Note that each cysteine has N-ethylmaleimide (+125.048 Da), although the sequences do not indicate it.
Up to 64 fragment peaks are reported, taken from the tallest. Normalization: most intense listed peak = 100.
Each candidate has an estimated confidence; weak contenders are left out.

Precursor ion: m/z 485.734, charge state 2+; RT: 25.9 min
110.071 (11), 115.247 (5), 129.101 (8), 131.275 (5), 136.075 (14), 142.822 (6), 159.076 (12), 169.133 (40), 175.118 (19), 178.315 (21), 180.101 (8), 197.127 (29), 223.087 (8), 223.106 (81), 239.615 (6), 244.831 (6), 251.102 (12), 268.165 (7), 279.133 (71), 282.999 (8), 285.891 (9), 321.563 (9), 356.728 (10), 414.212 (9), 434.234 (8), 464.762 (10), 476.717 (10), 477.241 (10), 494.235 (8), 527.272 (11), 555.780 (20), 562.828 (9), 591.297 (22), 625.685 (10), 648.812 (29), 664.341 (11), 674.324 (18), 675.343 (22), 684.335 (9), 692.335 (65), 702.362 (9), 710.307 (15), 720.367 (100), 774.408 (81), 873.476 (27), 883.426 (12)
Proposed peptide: SYSRPTPY
ID confidence: secure, 99%
PTMs: none
Elemental formula: C44H63N11O14
Calculated mass: 969.4556 Da
Cleavage: one end was not made by the enzyme
Peaks accounted for:
* 720.367 = y6
* 223.106 = a2
* 279.133 = y2
* 692.335 = b6
* 674.324 = b6-H2O
* 136.075 = immonium Y
* 883.426 = y7
* 251.102 = b2
* 664.341 = a6
* 702.362 = y6-H2O
* 494.235 = b4

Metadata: Organisms in this study: Yarrowia lipolytica and Rhodotorula toruloides. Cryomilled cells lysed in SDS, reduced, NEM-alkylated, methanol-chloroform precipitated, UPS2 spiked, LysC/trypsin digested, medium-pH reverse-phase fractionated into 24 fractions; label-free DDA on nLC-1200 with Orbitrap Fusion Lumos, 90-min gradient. Sample conditions: strain: IFO0880; material: cells; method: label-free data-dependent acquisition, Orbitrap Fusion Lumos. Enzymatic digestion was performed using trypsin. Fragmentation was carried out by HCD.